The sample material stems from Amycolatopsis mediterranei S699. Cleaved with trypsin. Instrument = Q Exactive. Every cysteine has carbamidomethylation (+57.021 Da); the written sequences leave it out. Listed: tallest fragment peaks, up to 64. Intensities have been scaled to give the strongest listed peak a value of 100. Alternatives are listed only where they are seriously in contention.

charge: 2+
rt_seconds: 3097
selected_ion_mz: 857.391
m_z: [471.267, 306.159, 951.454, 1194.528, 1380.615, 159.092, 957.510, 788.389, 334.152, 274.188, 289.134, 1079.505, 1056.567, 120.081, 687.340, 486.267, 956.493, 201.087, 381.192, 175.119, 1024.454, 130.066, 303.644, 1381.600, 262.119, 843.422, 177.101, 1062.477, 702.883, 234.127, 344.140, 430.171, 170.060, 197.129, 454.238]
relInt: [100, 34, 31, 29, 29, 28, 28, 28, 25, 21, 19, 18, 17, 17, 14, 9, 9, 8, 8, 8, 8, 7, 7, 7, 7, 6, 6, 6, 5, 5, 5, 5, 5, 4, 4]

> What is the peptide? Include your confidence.
#1 WFWDQYTTDPAQR (confidence 99%)

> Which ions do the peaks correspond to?
ion	m/z
y1+	175.12
y4+	471.27
y6+	687.34
y7+	788.39
y8+	951.45
y9+	1079.51
y10+	1194.53
y11+	1380.62
b2+	334.15
y4-NH3+	454.24
y9-NH3+	1062.48
a2+	306.16
int(WDQ)	430.17
imm. F	120.08
imm. W	159.09

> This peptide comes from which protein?
Lipase (RAM_01600, A0A9R0NQM0), residues 218 to 230.

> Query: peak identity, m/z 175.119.
The ion y1+ accounts for m/z 175.119: the last residue (R), charge 1+.

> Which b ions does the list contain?
b2.

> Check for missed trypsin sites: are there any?
Missed sites: 0.